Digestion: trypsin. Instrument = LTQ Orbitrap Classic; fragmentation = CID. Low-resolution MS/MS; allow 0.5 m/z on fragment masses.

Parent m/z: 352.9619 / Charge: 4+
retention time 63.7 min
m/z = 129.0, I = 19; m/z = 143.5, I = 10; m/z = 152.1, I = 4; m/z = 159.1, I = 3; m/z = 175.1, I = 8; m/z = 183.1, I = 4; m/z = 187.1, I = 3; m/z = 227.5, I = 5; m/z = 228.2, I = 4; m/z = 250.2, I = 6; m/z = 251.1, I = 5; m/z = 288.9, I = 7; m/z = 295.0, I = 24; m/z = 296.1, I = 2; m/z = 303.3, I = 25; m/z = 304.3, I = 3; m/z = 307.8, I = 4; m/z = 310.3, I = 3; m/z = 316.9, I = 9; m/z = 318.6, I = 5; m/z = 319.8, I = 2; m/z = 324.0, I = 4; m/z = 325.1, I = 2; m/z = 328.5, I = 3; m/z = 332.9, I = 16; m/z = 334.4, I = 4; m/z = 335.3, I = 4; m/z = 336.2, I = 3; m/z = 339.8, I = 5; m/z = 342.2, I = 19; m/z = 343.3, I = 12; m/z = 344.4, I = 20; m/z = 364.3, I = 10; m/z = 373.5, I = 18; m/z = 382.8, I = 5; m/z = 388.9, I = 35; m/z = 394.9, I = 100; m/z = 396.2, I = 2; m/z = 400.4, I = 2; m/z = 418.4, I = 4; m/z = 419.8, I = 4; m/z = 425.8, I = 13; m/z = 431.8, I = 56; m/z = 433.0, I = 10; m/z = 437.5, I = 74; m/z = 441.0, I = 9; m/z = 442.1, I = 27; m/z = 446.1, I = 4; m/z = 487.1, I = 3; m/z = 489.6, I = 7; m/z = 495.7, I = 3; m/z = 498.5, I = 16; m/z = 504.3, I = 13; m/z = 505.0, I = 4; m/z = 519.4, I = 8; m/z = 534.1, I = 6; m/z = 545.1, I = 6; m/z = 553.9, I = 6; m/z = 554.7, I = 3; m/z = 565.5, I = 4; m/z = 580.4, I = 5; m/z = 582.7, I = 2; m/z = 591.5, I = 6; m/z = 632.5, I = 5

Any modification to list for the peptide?
No, none to report.

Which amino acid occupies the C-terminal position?
Arginine, R.

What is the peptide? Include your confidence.
VKDALHLLTDKR (high, 99%)

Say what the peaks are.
{"b2": 228.2, "y7 3+": 295.0, "y2": 303.3, "y5 2+": 316.9, "b6 2+ or y8 3+": 332.9, "y6 2+": 373.5, "y10-H2O 3+ or b7 2+": 388.9, "y10 3+": 394.9, "y3": 418.4, "y7 2+": 442.1, "y8 2+": 498.5, "y4": 519.4, "y5": 632.5}

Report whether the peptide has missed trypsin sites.
2 skipped, after K2 and K11.

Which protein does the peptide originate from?
AraC family transcriptional regulator (BatF92_31980, A0A0P0F2J8), residues 98 to 109.

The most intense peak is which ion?
m/z 394.9: y10 3+, the last 10 residues (DALHLLTDKR), charge 3+.